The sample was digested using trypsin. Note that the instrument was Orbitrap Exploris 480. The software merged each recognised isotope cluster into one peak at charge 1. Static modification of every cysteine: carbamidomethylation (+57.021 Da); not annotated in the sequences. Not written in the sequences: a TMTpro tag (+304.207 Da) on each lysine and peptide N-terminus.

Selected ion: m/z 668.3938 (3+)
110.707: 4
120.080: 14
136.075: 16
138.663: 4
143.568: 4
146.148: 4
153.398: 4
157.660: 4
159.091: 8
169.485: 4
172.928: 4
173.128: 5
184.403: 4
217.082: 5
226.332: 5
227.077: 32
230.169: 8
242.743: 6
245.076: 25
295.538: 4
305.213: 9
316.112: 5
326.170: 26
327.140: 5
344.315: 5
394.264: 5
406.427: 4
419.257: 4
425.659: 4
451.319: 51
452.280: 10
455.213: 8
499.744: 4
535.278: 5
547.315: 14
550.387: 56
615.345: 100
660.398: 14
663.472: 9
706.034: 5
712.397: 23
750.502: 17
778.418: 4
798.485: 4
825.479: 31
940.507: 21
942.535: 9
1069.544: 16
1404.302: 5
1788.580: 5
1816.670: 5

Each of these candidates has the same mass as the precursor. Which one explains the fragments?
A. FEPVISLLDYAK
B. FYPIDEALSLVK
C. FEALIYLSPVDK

Option B, FYPIDEALSLVK. Ion matches (b and y): 2 for A, 10 for B and 2 for C.

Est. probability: 99%
Peak assignments: 120.080 [imm(F)] | 136.075 [imm(Y)] | 217.082 [int. DE-CO] | 245.076 [int. DE] | 305.213 [tag ion] | 316.112 [int. DEA] | 326.170 [int. PID] | 451.319 [y1] | 452.280 [b1] | 455.213 [int. PIDE] | 550.387 [y2] | 615.345 [b2] | 663.472 [y3] | 712.397 [b3] | 750.502 [y4] | 825.479 [b4] | 940.507 [b5] | 1069.544 [b6]